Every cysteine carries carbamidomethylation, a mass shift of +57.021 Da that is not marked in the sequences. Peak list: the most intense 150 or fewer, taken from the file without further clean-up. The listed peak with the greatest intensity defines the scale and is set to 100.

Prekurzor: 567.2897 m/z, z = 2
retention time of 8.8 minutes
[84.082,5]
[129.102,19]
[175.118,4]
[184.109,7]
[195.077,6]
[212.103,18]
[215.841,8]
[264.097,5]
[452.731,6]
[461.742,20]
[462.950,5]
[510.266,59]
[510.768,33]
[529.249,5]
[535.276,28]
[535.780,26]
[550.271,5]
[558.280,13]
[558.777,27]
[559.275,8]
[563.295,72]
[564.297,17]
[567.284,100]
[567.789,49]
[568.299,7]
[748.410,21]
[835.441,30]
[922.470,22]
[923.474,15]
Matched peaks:
y1 +R 175.12
y5 563.30
y7 +GK 748.41
y8 +S 835.44
y9 +S 922.47
y9++ 461.74
y10++ +P 510.27
b2 +NP 212.10
y9-H2O++ 452.73
b2-NH3 195.08
a2 184.11
precursor-H2O++ 558.28
precursor-NH3++ 558.78
precursor++ 567.28
imm. K-NH3 84.08
y10++ iso1 510.77
precursor-NH3++ iso1 559.28
y5 iso1 564.30
precursor++ iso1 567.79
y9 iso1 923.47
Assignment: NPSSGKPYGAR - confident, 99%
Chemical formula: C48H76N16O16 | Theoretical neutral mass: 1132.5625 Da | Precursor error: +2.1 ppm | Matched intensity: 83% | Bond coverage: 6 of 10 | Protein match: Fructose-1,6-bisphosphatase isozyme 2 (100114529, A0A7M7IPB6) | Residues: 236-246 | Organism: Nasonia vitripennis | Neutral mass: 1132.565 Da

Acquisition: Sample: Nasonia vitripennis. The proteins had been digested by trypsin. Analysis was carried out on Q Exactive HF.